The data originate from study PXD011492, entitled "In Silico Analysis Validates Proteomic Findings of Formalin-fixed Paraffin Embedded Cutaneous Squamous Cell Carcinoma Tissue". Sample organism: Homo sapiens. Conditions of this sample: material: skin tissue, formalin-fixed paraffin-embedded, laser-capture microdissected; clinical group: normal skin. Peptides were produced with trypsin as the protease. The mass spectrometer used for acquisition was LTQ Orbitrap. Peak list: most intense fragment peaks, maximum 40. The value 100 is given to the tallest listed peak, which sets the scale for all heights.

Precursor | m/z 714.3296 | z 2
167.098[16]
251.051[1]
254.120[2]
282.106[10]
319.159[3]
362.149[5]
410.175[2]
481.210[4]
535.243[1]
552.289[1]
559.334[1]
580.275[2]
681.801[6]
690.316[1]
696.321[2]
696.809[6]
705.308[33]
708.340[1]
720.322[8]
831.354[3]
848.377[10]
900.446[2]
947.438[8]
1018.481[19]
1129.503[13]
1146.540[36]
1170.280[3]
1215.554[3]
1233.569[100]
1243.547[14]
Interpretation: H[Carbamidomethyl]SQAVQGQSEGSR (confidence 70%); else [Carbamidomethyl]-HSQAVQGQSEGSR (confidence 20%)
The doubt is over which residue is modified.
Protein match: Filaggrin (FLG, P20930)
Protein's organism: Homo sapiens
Peak assignments, assuming the first: y5+ at 535.243 | y7+ at 720.322 | y8+ at 848.377 | y9+ at 947.438 | y10+ at 1018.481 | y11+ at 1146.540 | y12+ at 1233.569 | b3+ at 410.175 | b4+ at 481.210 | b5+ at 580.275 | b6+ at 708.340 | y8-NH3+ at 831.354 | y11-NH3+ at 1129.503 | y12-H2O+ at 1215.554 | b6-H2O+ at 690.316 | a2+ at 254.120